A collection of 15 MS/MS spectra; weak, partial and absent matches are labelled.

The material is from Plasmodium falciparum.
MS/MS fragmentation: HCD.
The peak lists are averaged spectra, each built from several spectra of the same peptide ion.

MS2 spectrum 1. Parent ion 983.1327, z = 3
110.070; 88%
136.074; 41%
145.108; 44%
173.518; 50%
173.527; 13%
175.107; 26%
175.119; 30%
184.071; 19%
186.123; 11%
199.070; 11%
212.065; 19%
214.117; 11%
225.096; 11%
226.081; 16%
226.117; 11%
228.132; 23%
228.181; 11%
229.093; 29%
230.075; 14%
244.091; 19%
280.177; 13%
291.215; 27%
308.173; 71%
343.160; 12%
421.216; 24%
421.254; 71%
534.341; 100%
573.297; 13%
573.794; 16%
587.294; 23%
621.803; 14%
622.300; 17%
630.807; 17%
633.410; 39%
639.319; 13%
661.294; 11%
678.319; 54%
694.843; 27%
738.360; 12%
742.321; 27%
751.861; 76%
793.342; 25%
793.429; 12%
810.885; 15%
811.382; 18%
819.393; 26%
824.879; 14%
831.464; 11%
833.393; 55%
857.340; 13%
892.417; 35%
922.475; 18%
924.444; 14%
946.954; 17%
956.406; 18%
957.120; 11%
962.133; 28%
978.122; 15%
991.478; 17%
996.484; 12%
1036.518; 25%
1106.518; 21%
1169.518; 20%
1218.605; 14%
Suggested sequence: [iTRAQ4plex]-YILVC[Carbamidomethyl]ENHSQNYINVVDQEYM[Oxidation]R, probability 99%
Backbone bonds with an ion: 18 of 21
Organism: Plasmodium falciparum
Order not shown by the fragments: Q18-M21
Peak assignments:
immonium H	110.070
immonium Y	136.074
cleaved tag	145.108
y1	175.119
internal-NV-CO	186.123
internal-NV	214.117
internal-HS	225.096
internal-EN-H2O	226.081
internal-IN	228.132
internal-EN	244.091
a1	280.177
b1	308.173
internal-VDQ	343.160
y3-CH4SO	421.216
b2	421.254
b3	534.341
b8++	587.294
b9-H2O++	621.803
b9-NH3++	622.300
b9++	630.807
b4	633.410
y5-CH4SO	678.319
b10++	694.843
y5	742.321
b11++	751.861
y6-CH4SO	793.342
b5	793.429
b12-NH3++	824.879
b12++	833.393
y6	857.340
y7-CH4SO	892.417
b6	922.475
b14++	946.954
y7	956.406
y8-CH4SO	991.478
b15++	996.484
b7	1036.518
y9	1169.518
y10-CH4SO	1218.605

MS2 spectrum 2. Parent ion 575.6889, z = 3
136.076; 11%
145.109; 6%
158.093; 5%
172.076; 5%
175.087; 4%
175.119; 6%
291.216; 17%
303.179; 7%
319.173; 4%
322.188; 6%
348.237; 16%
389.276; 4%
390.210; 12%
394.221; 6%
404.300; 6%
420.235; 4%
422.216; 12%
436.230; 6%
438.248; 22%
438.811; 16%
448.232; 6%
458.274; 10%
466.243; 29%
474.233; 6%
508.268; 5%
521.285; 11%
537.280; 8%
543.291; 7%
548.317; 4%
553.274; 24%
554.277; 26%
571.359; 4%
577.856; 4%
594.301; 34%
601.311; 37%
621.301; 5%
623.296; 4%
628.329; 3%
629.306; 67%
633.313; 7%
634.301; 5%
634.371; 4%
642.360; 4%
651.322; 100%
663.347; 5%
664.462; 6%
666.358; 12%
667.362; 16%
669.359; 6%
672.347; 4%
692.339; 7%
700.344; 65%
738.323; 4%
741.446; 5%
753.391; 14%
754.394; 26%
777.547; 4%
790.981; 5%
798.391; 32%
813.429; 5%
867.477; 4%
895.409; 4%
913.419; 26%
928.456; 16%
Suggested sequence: [iTRAQ4plex]-VVDIYDVLTK[iTRAQ4plex]K[iTRAQ4plex], probability 90%
Backbone bonds with an ion: 7 of 10
Order not shown by the fragments: V2-D3, Y5-D6, T9-K10
Peak assignments:
immonium Y	136.076
cleaved tag	145.109
y1	291.216
y4++	389.276
y5++	438.811
b3	458.274
b4	571.359
y7++	577.856
y3	664.462
y10++	741.446
y4	777.547

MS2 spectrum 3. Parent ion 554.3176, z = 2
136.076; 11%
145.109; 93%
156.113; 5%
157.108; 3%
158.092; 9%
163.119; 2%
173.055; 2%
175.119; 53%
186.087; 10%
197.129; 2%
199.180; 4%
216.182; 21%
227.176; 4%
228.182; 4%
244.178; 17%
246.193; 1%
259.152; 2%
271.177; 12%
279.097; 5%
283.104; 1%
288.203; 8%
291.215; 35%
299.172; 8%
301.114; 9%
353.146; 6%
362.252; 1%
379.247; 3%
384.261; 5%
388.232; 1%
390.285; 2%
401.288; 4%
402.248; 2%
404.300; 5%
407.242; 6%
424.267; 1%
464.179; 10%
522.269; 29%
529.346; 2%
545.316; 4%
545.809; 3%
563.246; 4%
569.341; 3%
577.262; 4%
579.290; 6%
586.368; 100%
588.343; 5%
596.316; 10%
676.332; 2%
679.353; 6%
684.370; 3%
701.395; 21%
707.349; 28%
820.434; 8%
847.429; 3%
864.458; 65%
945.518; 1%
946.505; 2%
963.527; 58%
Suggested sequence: [iTRAQ4plex]-VYDGQIIR, probability 99%
Backbone bonds with an ion: 7 of 7
Order not shown by the fragments: none
Peak assignments:
immonium Y	136.076
cleaved tag	145.109
y1-H2O	157.108
y1-NH3	158.092
internal-DG	173.055
y1	175.119
internal-GQ	186.087
internal-II-CO	199.180
a1	216.182
internal-II	227.176
b1	244.178
y2-NH3	271.177
internal-YD	279.097
y2	288.203
internal-GQI	299.172
internal-DGQ	301.114
a2	379.247
y3-NH3	384.261
y3	401.288
b2	407.242
internal-YDGQ	464.179
b3	522.269
y4	529.346
p-H2O++	545.316
p-NH3++	545.809
y5-NH3	569.341
b4	579.290
y5	586.368
a5	679.353
y6-NH3	684.370
y6	701.395
b5	707.349
b6	820.434
y7-NH3	847.429
y7	864.458

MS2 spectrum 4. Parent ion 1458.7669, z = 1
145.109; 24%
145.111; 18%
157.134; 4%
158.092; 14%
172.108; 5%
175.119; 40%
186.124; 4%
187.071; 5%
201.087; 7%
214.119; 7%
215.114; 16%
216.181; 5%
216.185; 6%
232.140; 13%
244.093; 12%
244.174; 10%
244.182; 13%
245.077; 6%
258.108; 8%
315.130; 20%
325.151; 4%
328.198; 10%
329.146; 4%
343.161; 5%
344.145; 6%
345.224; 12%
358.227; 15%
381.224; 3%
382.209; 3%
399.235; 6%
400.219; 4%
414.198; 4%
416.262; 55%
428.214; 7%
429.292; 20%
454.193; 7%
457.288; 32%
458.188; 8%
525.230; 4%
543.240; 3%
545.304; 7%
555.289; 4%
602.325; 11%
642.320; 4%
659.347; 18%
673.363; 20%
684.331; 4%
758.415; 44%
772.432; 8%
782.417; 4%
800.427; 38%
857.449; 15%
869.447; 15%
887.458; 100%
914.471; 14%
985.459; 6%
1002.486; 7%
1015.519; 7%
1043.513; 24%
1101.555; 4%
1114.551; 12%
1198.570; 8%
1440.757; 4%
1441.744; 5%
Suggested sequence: [iTRAQ4plex]-VNVDEVGGEALGR, probability 99%
Backbone bonds with an ion: 12 of 12
Order not shown by the fragments: none
Peak assignments:
cleaved tag	145.109
y1	175.119
internal-NV-CO	186.124
internal-GE	187.071
internal-EA	201.087
internal-NV	214.119
a1	216.181
y2	232.140
internal-GGE	244.093
b1	244.174
internal-DE	245.077
internal-GEA	258.108
internal-GGEA	315.130
internal-NVD	329.146
internal-EVGG	343.161
internal-VDE	344.145
y3	345.224
y4	416.262
a3	429.292
b3	457.288
internal-NVDE	458.188
y5	545.304
y6	602.325
y7-NH3	642.320
y7	659.347
y8	758.415
a6	772.432
b6-H2O	782.417
b6	800.427
b7	857.449
y9-H2O	869.447
y9	887.458
b8	914.471
y10-NH3	985.459
y10	1002.486
a9	1015.519
b9	1043.513
y11	1101.555
b10	1114.551
y12-NH3	1198.570
p-H2O	1440.757
p-NH3	1441.744

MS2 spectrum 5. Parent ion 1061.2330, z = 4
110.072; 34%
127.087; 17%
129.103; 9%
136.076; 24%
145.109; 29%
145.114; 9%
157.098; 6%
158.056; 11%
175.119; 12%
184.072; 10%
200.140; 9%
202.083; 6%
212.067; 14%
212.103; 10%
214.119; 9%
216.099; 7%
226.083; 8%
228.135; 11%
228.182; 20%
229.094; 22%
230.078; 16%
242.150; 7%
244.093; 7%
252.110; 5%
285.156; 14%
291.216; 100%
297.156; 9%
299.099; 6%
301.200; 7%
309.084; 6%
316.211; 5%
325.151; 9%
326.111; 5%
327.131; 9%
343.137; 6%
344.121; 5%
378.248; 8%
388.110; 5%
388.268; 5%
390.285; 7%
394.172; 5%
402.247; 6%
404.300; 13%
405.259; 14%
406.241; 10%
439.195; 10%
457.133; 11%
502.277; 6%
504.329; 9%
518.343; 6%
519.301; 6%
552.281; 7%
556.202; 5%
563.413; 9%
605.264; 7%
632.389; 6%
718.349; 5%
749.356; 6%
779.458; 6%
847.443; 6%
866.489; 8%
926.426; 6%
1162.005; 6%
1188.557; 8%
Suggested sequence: [iTRAQ4plex]-YC[Carbamidomethyl]HINENDK[iTRAQ4plex]EMQQDDNINNNIYPNDLNNDDK[iTRAQ4plex], probability 60%
Peak assignments:
immonium H	110.072
immonium Y	136.076
cleaved tag	145.109
y1	291.216
internal-PND	327.131
internal-NNN	343.137
internal-NND	344.121
y2	406.241
internal-NDK[iTRAQ4plex]	502.277
b3	605.264
b4	718.349
y5	749.356
b16++	1162.005
y9	1188.557

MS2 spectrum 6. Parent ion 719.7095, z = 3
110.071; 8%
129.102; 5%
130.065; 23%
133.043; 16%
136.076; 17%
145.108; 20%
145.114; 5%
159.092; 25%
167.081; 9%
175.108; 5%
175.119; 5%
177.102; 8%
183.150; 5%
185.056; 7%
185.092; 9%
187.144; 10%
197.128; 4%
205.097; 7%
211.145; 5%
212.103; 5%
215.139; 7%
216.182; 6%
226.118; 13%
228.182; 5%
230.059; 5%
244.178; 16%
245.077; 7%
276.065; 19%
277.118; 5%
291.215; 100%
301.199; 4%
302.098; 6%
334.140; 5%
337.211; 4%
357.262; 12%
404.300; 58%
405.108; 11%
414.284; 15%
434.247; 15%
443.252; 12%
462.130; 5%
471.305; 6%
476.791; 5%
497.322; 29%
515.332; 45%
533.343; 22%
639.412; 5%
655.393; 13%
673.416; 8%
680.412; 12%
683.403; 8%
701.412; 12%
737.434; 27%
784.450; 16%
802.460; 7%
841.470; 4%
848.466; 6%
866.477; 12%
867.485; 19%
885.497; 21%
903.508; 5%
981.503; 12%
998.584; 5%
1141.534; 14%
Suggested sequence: [iTRAQ4plex]-VIGTWTTIC[Carbamidomethyl]DEGFEIK[iTRAQ4plex], probability 99%
Backbone bonds with an ion: 15 of 15
Organism: Plasmodium falciparum
Order not shown by the fragments: none
Peak assignments:
immonium C(cam)	133.043
cleaved tag	145.108
immonium W	159.092
internal-GF-CO	177.102
internal-TI-CO	187.144
internal-TI-H2O	197.128
internal-GF	205.097
internal-TI	215.139
a1	216.182
b1	244.178
internal-DE	245.077
internal-C[Carbamidomethyl]D	276.065
internal-FE	277.118
y1	291.215
internal-DEG	302.098
internal-EGF	334.140
b2	357.262
y2	404.300
internal-C[Carbamidomethyl]DE	405.108
b3	414.284
internal-C[Carbamidomethyl]DEG	462.130
b4-H2O	497.322
b4	515.332
y3	533.343
a5	673.416
y4	680.412
b5-H2O	683.403
b5	701.412
y5	737.434
b6-H2O	784.450
b6	802.460
y6-H2O	848.466
y6	866.477
b7-H2O	885.497
b7	903.508
y7	981.503
b8-H2O	998.584
y8	1141.534

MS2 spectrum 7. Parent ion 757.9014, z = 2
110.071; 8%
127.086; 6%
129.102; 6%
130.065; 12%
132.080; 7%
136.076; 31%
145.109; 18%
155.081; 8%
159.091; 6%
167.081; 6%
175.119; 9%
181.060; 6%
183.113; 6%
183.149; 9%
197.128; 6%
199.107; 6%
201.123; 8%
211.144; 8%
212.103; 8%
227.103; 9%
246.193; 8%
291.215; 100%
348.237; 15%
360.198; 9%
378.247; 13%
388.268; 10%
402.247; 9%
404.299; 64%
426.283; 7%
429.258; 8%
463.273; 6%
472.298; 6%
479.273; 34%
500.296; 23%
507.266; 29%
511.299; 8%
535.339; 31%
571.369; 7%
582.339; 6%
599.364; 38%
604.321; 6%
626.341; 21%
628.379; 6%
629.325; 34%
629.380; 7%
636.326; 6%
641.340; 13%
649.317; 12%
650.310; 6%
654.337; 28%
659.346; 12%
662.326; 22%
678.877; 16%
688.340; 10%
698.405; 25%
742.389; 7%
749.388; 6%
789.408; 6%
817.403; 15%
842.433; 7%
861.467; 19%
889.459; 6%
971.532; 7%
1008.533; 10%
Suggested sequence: [iTRAQ4plex]-TNFFYYMLK[iTRAQ4plex], probability 99%
Backbone bonds with an ion: 7 of 8
Order not shown by the fragments: T1-N2
Peak assignments:
immonium Y	136.076
cleaved tag	145.109
y1	291.215
b2	360.198
y2	404.299
a3	479.273
b3	507.266
y3	535.339
a4	626.341
b4-H2O	636.326
b4	654.337
y4	698.405
p-NH3++	749.388
a5	789.408
b5	817.403
y5	861.467
y6	1008.533

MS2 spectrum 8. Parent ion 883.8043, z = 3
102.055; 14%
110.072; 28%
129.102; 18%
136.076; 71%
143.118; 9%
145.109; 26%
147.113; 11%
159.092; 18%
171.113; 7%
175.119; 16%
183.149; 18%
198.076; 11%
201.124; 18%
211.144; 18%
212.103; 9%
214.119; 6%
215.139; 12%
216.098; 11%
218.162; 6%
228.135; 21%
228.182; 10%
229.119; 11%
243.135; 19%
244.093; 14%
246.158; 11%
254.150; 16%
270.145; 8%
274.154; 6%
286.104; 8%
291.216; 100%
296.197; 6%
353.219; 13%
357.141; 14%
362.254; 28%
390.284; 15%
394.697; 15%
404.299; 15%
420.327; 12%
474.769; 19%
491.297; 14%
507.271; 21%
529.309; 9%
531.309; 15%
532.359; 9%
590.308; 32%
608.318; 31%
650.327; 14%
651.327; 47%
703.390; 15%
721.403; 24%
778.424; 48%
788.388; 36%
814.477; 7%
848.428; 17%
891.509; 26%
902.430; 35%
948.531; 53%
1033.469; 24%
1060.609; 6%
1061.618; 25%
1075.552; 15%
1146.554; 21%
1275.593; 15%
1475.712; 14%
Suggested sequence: [iTRAQ4plex]-TFNTIGIGLLSLELMNHC[Carbamidomethyl]EAK[iTRAQ4plex], probability 99%
Backbone bonds with an ion: 18 of 20
Order not shown by the fragments: F2-N3, S11-L12
Peak assignments:
immonium E	102.055
immonium H	110.072
internal-IG-CO	143.118
cleaved tag	145.109
internal-IG	171.113
internal-LS	201.124
internal-TI	215.139
internal-NT	216.098
a1	218.162
internal-GIG	228.135
internal-LE	243.135
b1	246.158
y1	291.216
y2	362.254
y5++	394.697
y3	491.297
b3	507.271
b4-H2O	590.308
b4	608.318
y4	651.327
b5-H2O	703.390
b5	721.403
b6	778.424
y5	788.388
b7	891.509
y6	902.430
b8	948.531
y7	1033.469
b9	1061.618
y8	1146.554
y9	1275.593
y11	1475.712

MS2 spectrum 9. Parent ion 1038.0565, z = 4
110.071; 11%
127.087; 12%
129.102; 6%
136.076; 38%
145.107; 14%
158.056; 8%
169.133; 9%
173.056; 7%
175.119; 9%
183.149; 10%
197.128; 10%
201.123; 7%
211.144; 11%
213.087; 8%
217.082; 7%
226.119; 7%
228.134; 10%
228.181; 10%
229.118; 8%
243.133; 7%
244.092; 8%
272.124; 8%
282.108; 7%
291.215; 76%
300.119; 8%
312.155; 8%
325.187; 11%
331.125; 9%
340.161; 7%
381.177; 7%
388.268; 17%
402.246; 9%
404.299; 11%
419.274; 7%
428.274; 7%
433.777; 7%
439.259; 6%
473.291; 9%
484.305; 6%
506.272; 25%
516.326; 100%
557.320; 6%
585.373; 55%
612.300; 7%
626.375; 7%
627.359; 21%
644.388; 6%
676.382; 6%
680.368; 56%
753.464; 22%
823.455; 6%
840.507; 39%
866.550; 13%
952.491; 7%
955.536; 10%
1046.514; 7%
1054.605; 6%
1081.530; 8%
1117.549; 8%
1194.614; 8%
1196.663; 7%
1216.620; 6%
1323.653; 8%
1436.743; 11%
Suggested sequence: [iTRAQ4plex]-VEVLPALTDNYMYLVIDDETK[iTRAQ4plex]EAAIVDPVQPQK[iTRAQ4plex], probability 90%
Backbone bonds with an ion: 11 of 32
Order not shown by the fragments: V1-L4, P5-A6, T8-N10, Y11-I25, P28-V29
Peak assignments:
immonium Y	136.076
cleaved tag	145.107
internal-PV-CO	169.133
internal-LP-CO	183.149
internal-PV	197.128
internal-EV-CO	201.123
internal-LP	211.144
internal-DP	213.087
internal-TD	217.082
internal-QP	226.119
internal-VQ	228.134
internal-EV	229.118
internal-EAA	272.124
y1	291.215
internal-VDP	312.155
internal-PVQ	325.187
internal-TDN	331.125
y2-NH3	402.246
y2	419.274
internal-EVLP	439.259
internal-K[iTRAQ4plex]EA	473.291
y3	516.326
b4	585.373
internal-PALTDN	612.300
y4-H2O	626.375
y4-NH3	627.359
y4	644.388
b6	753.464
y6	840.507
b7	866.550
y7	955.536
y8	1054.605
b10	1196.663

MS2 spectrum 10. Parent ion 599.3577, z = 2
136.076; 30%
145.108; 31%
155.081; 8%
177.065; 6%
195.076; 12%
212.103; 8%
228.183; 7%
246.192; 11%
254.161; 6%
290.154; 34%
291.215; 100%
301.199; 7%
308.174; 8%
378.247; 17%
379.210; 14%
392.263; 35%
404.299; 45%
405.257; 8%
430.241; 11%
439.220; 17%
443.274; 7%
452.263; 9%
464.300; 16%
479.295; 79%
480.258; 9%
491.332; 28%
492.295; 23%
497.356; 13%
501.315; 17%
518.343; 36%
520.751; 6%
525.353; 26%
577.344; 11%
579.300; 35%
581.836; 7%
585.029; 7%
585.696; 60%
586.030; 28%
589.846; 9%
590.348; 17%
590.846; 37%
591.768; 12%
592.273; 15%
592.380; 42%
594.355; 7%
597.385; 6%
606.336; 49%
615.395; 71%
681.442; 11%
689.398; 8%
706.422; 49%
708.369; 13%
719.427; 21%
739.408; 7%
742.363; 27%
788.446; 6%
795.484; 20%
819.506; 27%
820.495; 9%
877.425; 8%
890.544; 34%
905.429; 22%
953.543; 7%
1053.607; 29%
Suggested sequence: [iTRAQ4plex]-YALNLSTK[iTRAQ4plex], probability 99%
Backbone bonds with an ion: 7 of 7
Order not shown by the fragments: none
Peak assignments:
immonium Y	136.076
cleaved tag	145.108
y1	291.215
b1	308.174
b2	379.210
y2	392.263
a3	464.300
y3	479.295
b3	492.295
p-H2O++	590.348
p-NH3++	590.846
y4	592.380
b4	606.336
y5-NH3	689.398
y5	706.422
b5	719.427
b6-H2O	788.446
y6	819.506
y7	890.544

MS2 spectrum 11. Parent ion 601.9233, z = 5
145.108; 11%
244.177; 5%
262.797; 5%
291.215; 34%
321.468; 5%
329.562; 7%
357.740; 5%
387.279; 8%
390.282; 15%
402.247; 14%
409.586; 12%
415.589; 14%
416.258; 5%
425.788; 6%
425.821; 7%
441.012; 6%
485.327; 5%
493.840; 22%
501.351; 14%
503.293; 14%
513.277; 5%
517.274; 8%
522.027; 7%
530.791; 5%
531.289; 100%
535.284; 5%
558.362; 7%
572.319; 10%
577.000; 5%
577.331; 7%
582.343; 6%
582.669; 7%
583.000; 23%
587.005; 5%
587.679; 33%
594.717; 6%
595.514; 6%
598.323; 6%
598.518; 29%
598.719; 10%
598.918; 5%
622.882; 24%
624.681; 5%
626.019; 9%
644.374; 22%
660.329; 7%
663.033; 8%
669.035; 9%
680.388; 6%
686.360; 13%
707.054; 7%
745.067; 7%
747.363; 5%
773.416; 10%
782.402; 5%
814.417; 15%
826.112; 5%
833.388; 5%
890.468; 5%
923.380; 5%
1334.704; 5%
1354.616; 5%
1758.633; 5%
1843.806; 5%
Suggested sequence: [iTRAQ4plex]-VTGEIENNEDK[iTRAQ4plex]EDEEGRK[iTRAQ4plex]PIK[iTRAQ4plex], probability 99%
Backbone bonds with an ion: 16 of 20
Order not shown by the fragments: T2-G3, K11-E12, G16-R17, P19-I20
Peak assignments:
cleaved tag	145.108
b1	244.177
y1	291.215
y6+++	329.562
y4++	387.279
b3	402.247
y8+++	415.589
y6-NH3++	485.327
y6++	493.840
y3	501.351
a4	503.293
b4-H2O	513.277
internal-EDK[iTRAQ4plex]	517.274
b4	531.289
y7++	558.362
y11+++	587.679
p-H2O^5	598.323
p-NH3^5	598.518
p-NH3^5 13C	598.719
p-NH3^5 13C2	598.918
y8++	622.882
y12+++	626.019
b5	644.374
y13+++	669.035
y9++	680.388
y14+++	707.054
y15+++	745.067
b6	773.416

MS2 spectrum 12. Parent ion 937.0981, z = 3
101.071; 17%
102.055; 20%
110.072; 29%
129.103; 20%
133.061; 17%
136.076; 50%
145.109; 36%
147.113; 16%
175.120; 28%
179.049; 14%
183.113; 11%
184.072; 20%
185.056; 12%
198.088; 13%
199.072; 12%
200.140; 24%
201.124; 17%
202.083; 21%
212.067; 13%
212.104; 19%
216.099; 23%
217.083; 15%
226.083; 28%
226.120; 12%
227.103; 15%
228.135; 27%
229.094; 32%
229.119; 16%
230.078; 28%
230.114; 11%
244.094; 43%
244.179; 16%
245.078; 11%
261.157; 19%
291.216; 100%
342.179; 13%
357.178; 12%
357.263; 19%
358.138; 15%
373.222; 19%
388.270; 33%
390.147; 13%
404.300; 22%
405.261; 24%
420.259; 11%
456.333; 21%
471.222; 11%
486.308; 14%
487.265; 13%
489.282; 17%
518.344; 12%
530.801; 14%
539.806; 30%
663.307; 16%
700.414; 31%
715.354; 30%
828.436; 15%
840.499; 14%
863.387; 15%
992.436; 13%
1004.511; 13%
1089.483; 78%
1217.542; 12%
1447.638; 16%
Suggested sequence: [iTRAQ4plex]-VLVS[Phospho]VSEHTWTEQPEAESSQADR, probability 50%; or [iTRAQ4plex]-VLVSVS[Phospho]EHTWTEQPEAESSQADR, probability 45%
The fragments leave the site open.
Peak assignments, assuming the first:
immonium Q	101.071
immonium E	102.055
immonium H	110.072
cleaved tag	145.109
y1	175.120
b1	244.179
b2	357.263
b3	456.333
b8-H3PO4++	489.282
b9-H3PO4++	539.806
y6	663.307
b7-H3PO4	840.499
y8	863.387
y9	992.436
y10	1089.483
y11	1217.542
y13	1447.638

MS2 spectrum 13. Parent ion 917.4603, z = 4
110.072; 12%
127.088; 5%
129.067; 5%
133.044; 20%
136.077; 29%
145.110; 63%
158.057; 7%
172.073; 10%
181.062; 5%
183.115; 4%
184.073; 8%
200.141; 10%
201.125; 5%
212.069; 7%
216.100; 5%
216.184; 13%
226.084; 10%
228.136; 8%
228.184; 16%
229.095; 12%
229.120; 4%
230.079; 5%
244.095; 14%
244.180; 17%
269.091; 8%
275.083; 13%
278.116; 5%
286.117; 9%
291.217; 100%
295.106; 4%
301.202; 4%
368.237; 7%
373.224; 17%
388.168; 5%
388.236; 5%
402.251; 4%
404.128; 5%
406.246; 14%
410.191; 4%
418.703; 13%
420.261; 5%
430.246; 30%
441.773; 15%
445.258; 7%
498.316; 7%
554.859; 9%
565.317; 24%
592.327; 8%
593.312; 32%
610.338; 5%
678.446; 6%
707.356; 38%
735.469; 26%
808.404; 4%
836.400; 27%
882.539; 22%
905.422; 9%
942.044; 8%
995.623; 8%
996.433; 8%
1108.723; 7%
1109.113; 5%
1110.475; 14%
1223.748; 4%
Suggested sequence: [iTRAQ4plex]-VEGYNEC[Carbamidomethyl]NINNGFEGTK[iTRAQ4plex]NDDLLFGK[iTRAQ4plex]DK[iTRAQ4plex], probability 99%
Backbone bonds with an ion: 16 of 26
Order not shown by the fragments: I9-E14, G15-D20
Peak assignments:
immonium C(cam)	133.044
immonium Y	136.077
cleaved tag	145.110
internal-NG	172.073
internal-NI-CO	200.141
internal-DL-CO	201.125
internal-NE-CO	216.100
a1	216.184
internal-NE-H2O	226.084
internal-NI	228.136
internal-NN	229.095
internal-DL	229.120
internal-ND	230.079
internal-NE	244.095
b1	244.180
internal-C[Carbamidomethyl]N	275.083
internal-YN	278.116
internal-NNG	286.117
y1	291.217
y4++	368.237
b2	373.224
internal-C[Carbamidomethyl]NI	388.168
y2-H2O	388.236
a3	402.251
internal-NEC[Carbamidomethyl]	404.128
y2	406.246
b3	430.246
y5++	441.773
internal-GK[iTRAQ4plex]D	445.258
y6++	498.316
y7++	554.859
a4	565.317
internal-FGK[iTRAQ4plex]D	592.327
b4	593.312
y3	678.446
b5	707.356
y4	735.469
a6	808.404
b6	836.400
y5	882.539
y13++	942.044
y6	995.623
b7	996.433
b8	1110.475

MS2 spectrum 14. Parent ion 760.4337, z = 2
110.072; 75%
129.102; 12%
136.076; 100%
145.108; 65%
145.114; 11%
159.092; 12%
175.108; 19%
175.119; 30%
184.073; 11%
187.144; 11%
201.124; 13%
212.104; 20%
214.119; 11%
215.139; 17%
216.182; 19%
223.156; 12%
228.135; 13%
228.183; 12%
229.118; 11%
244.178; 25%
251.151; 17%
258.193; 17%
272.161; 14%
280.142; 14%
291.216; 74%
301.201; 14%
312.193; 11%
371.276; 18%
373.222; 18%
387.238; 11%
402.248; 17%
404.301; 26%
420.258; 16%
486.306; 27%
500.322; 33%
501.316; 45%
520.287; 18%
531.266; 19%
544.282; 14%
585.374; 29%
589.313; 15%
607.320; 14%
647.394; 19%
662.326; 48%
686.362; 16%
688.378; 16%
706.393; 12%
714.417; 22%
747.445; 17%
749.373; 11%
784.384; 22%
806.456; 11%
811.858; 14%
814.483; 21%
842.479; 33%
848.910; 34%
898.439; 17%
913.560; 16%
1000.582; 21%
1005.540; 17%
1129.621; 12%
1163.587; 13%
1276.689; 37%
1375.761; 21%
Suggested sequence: [iTRAQ4plex]-VFESVVVDVLNR, probability 99%
Backbone bonds with an ion: 8 of 11
Order not shown by the fragments: V6-D8, L10-N11
Peak assignments:
cleaved tag	145.108
y1	175.119
a1	216.182
b1	244.178
y3	402.248
y4	501.316
b3	520.287
b4-H2O	589.313
b4	607.320
b5-H2O	688.378
b5	706.393
y7	814.483
y8	913.560
y9	1000.582
y10	1129.621
y11	1276.689

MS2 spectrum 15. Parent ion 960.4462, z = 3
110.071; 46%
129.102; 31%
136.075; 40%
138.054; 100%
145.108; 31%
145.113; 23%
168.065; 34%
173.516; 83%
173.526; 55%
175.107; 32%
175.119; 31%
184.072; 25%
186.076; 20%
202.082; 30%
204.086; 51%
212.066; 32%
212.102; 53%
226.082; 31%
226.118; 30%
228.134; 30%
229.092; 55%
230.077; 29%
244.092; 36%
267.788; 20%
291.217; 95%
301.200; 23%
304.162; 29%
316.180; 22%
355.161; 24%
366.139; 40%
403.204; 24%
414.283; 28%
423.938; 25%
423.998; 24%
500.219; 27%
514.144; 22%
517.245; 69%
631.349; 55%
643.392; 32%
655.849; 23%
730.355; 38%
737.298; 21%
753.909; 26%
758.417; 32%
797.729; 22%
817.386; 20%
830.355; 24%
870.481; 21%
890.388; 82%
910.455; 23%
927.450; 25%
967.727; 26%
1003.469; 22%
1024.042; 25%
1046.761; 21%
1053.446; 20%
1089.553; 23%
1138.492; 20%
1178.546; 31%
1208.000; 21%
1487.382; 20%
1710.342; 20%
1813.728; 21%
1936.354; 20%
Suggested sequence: [iTRAQ4plex]-VGITQDNTNNVSNM[Oxidation]NNIC[Carbamidomethyl]NVNNNR, probability 90%
Backbone bonds with an ion: 10 of 23
Order not shown by the fragments: V1-G2, T4-Q5, N7-N16, N19-V20
Peak assignments:
cleaved tag	145.108
y1	175.119
b2	301.200
y3	403.204
b3	414.283
y4-NH3	500.219
y4	517.245
b5	643.392
y6	730.355
b6	758.417
y7	890.388
y8	1003.469